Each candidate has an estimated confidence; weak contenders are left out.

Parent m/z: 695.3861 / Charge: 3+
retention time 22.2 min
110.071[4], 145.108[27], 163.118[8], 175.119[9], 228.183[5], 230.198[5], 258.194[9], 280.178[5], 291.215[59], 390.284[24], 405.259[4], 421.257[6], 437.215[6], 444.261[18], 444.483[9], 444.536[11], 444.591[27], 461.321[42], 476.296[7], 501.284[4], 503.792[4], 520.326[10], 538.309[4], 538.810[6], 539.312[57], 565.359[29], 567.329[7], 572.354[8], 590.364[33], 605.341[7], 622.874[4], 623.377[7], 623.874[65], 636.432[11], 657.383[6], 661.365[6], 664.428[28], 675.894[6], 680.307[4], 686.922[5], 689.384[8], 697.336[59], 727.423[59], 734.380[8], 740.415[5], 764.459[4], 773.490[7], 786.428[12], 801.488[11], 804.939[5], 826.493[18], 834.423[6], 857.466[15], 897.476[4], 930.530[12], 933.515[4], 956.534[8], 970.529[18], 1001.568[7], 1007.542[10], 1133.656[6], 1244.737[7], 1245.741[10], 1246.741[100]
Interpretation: [iTRAQ4plex]-K[iTRAQ4plex]FAEQDAK[iTRAQ4plex]EEANK[iTRAQ4plex]
Confidence: 99%
Chemical formula: C80[13C]12H150N22[15N]4O28
Calculated monoisotopic mass: 2083.1397 Da
Share of listed intensity explained: 22%
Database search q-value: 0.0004
Protein: Peptidyl-prolyl cis-trans isomerase FKBP5 (FKBP5, Q13451)
Location: 415-427
Neutral mass: 2083.136 Da
Order not shown by the fragments: F2-E4, Q5-D6
Peak assignments:
mz,ion
145.108,intact tag
291.215,y1+
405.259,y2+
476.296,y3+
503.792,y6++
539.312,y7++
605.341,y4+
675.894,b8++
689.384,prec-H2O+++
734.380,y5+
740.415,b9++
764.459,b4+
804.939,b10++
834.423,y12++
897.476,b12++
1007.542,b6+

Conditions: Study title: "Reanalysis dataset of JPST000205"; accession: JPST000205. The sample was taken from Homo sapiens. Sample details: strain: HCT116; material: cells; health: colorectal cancer; itraq mix: metastatic clone (116, 117) vs non-metastatic parent clone (114, 115). Digested with trypsin. The spectra were recorded on LTQ Orbitrap Velos.